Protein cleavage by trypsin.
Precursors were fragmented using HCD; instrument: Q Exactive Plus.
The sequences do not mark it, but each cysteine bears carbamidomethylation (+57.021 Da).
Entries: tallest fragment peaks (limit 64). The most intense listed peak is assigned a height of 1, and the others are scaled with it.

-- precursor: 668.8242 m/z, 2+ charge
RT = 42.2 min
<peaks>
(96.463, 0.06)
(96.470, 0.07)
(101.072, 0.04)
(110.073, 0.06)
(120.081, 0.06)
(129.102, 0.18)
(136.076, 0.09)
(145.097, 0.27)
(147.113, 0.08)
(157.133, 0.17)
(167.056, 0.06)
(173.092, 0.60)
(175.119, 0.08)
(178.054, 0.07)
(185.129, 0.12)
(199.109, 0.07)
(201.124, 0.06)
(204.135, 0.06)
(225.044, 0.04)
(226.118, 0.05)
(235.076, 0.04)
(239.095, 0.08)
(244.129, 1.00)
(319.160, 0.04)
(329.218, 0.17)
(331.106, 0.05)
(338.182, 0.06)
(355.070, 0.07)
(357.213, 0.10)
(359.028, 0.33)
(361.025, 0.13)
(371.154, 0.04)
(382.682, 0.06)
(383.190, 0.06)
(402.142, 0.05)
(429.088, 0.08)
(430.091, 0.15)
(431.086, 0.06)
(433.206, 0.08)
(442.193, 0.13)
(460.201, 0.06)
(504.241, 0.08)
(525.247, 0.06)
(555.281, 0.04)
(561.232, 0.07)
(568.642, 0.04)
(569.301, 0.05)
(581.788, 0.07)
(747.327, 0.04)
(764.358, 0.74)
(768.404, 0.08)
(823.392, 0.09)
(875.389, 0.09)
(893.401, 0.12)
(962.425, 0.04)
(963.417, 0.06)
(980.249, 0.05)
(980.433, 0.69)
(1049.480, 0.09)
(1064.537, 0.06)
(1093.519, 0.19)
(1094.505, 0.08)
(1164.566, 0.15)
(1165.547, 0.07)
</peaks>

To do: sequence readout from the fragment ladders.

Precursor neutral mass is 1335.634 Da (m/z 668.8242, charge state 2+).

y ladder as read from the C-terminus, with water plus a proton (19.018) as the base:
y1 147.113: +128.095 = K
y2 204.135: +57.022 = G
y3 319.160: +115.025 = D
y4 433.206: +114.046 = N
y5 504.241: +71.035 = A
y7 764.358: +260.117 = tentatively L/I + M(+15.99), or P + Y, order unknown
y8 893.401: +129.043 = E
y9 980.433: +87.032 = S
y10 1093.519: +113.086 = L/I
From the final y ion to the full peptide (MH+): 243.12 = tentatively D + K, or R + S, order unknown

The b series goes from the N-terminus, and its starting value is a proton (1.007):
b2 173.092: +172.085 = tentatively A + T, order unknown
b3 244.129: +71.037 = A
b4 357.213: +113.084 = L/I

Reading, N- to C-terminus: {172.085}ALSE{260.117}ANDGK (unresolved stretches are given as masses). L = Leu or Ile.

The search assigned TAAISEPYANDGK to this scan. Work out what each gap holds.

172.085: TA, 172.085 by calculation
260.117: PY, 260.116 by calculation
Its calculated mass is 1335.631 Da, and the precursor gives 1335.634.

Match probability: 0.99
Matched peaks:
129.102 → y1-18
136.076 → immonium Y
145.097 → a2
147.113 → y1
157.133 → int. AI-28
173.092 → b2
185.129 → int. AI
201.124 → int. IS
204.135 → y2
226.118 → b3-18
244.129 → b3
319.160 → y3
329.218 → a4
357.213 → b4
382.682 → y7^2
433.206 → y4
504.241 → y5
555.281 → b6-18
561.232 → int. PYAND
747.327 → y7-17
764.358 → y7
875.389 → y8-18
893.401 → y8
962.425 → y9-18
980.433 → y9
1093.519 → y10